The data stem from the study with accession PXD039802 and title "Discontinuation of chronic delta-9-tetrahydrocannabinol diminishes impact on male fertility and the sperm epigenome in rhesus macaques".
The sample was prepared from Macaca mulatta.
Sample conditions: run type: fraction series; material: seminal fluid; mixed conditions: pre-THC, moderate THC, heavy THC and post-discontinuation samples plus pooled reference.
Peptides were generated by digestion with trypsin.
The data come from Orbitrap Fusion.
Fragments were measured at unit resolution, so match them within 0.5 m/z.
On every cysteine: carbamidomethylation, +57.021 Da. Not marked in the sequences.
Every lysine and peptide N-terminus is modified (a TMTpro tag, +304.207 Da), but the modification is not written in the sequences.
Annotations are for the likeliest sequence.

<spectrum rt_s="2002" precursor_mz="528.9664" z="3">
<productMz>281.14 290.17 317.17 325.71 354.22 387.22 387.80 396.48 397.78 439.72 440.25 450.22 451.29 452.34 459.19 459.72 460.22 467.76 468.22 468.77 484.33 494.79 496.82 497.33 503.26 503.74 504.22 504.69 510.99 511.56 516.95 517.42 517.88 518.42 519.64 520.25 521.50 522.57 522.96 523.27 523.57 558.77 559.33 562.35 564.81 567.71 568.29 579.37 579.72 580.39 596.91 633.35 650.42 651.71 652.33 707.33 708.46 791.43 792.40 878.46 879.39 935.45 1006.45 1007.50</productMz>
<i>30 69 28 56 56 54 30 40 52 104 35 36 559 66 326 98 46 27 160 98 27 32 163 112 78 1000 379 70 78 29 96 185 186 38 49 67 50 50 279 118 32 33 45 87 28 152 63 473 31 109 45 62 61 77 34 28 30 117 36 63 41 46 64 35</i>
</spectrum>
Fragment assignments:
451.29: y1
579.37: y2
650.42: y3
707.33: y4
397.78: y5(2+)
562.35: b2
791.43: b5
878.46: b6
439.72: b6(2+)
935.45: b7
503.74: b8(2+)
459.19: b7-H2O(2+)
522.96: p-H2O(3+)
452.34: y1 13C
792.40: b5 13C
879.39: b6 13C
Best match: EQASASGAQK [near certain]
Modified residues: only the fixed ones | Elemental formula: C54[13C]14H115N15[15N]4O23 | Monoisotopic mass: 1583.8764 Da | Share of listed intensity explained: 49% | Backbone bonds with an ion: 6 of 9 | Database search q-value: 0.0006